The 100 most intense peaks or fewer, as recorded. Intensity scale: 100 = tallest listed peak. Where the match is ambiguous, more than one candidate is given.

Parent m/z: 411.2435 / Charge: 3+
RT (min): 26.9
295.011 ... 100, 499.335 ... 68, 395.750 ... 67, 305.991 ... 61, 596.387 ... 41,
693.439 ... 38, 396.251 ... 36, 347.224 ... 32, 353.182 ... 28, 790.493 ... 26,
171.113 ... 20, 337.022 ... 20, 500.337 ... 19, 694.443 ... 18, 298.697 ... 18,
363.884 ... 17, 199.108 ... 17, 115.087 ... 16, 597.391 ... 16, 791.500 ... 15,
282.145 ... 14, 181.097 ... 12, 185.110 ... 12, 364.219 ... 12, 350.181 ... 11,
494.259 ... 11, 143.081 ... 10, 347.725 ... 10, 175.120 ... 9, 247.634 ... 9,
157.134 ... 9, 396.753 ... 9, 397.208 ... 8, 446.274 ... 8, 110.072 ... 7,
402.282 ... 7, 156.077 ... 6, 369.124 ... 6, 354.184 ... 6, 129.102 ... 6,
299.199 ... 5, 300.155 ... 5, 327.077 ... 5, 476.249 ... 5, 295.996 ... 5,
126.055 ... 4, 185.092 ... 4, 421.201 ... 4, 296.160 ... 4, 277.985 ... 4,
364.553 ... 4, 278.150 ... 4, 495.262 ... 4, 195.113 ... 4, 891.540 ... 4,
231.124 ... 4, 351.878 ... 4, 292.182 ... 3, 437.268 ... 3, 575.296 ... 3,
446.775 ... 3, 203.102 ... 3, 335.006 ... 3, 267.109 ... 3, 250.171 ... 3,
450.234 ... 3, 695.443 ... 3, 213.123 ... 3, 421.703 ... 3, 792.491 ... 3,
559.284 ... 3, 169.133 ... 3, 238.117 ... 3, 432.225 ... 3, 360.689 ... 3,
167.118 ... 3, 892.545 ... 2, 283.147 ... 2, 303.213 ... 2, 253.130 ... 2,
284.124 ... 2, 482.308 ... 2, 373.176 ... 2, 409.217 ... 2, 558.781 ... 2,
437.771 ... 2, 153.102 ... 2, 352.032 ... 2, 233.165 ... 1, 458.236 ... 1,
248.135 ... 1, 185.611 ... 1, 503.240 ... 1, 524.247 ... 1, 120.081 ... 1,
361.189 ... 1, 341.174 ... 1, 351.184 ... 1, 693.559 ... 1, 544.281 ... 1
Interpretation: AAPTTPPPPVKR
Confidence: high
Mods: none | Chemical formula: C56H94N16O15 | Theoretical neutral mass: 1230.7085 Da | Precursor mass error: +0.2 ppm | Intensity explained: 63% | Cleavages seen: 9 of 11 | From protein: NCK-interacting protein with SH3 domain (NCKIPSD, Q9NZQ3) | Position in protein: 177-188 | Protein's organism: Homo sapiens
Annotation: 499.335 y4, 395.750 y7(2+), 596.387 y5, 693.439 y6, 396.251 y7(2+) 13C, 347.224 y6(2+), 790.493 y7, 171.113 PT-CO internal, 500.337 y4 13C, 694.443 y6 13C, 298.697 y5(2+), 363.884 y10(3+), 199.108 PT internal, 115.087 a2, 597.391 y5 13C, 791.500 y7 13C, 282.145 PTT-H2O internal, 181.097 PT-H2O internal, 364.219 y10(3+) 13C, 494.259 PTTPP internal, 143.081 b2, 347.725 y6(2+) 13C, 175.120 y1, 396.753 y7(2+) 13C2, 397.208 PTTP internal, 446.274 y8(2+), 402.282 y3, 299.199 y5(2+) 13C, 300.155 PTT internal, 185.092 TT-H2O internal, 296.160 TPP internal, 364.553 y10(3+) 13C2, 278.150 TPP-H2O internal, 495.262 PTTPP internal 13C, 195.113 PP internal, 891.540 y8, 437.268 y8-H2O(2+), 446.775 y8(2+) 13C, 203.102 TT internal, 250.171 y4(2+), 695.443 y6 13C2, 167.118 PP-CO internal, 892.545 y8 13C, 283.147 PTT-H2O internal 13C, 303.213 y2, 482.308 y4-NH3, 437.771 y8-H2O(2+) 13C

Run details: The sample under study is from Homo sapiens. Digested with trypsin. Peptides were fragmented with HCD.